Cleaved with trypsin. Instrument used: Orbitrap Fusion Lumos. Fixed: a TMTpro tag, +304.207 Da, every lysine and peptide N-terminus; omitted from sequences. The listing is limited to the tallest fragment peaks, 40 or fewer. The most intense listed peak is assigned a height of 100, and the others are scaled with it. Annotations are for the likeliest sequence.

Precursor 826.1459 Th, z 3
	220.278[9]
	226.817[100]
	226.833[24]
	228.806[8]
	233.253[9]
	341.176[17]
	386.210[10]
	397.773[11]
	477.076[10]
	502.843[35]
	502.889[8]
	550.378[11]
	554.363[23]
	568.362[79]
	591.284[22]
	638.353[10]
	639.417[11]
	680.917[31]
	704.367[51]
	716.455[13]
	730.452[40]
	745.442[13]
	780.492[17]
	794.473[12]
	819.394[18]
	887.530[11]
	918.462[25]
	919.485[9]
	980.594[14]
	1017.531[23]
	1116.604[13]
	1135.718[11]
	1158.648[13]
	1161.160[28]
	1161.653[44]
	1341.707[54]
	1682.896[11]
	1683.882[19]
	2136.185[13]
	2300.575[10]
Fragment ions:
| m/z | ion |
|---|---|
| 568.362 | b5(2+) |
| 1341.707 | y14 |
| 704.367 | y8 |
| 730.452 | b8(2+) |
| 502.843 | b4(2+) |
| 680.917 | b7(2+) |
| 918.462 | y10 |
| 1017.531 | y11 |
| 591.284 | y7 |
| 819.394 | y9 |
| 1116.604 | y12 |
| 1682.896 | y17 |
| 397.773 | b2(2+) |
| 1135.718 | b5 |
| 638.353 | internal PQVVVD |
Sequence: GKPLMPQVVVDLGSGGTGR (prob. 99%)
Formula: C96[13C]14H188N26[15N]4O31S | Calculated monoisotopic mass: 2475.4129 Da | Mass error: +1.2 ppm | Cleavages seen: 9 of 18 | Order not fixed by the main ion series: G1-K2, P3-L4, P6-Q7, G13-R19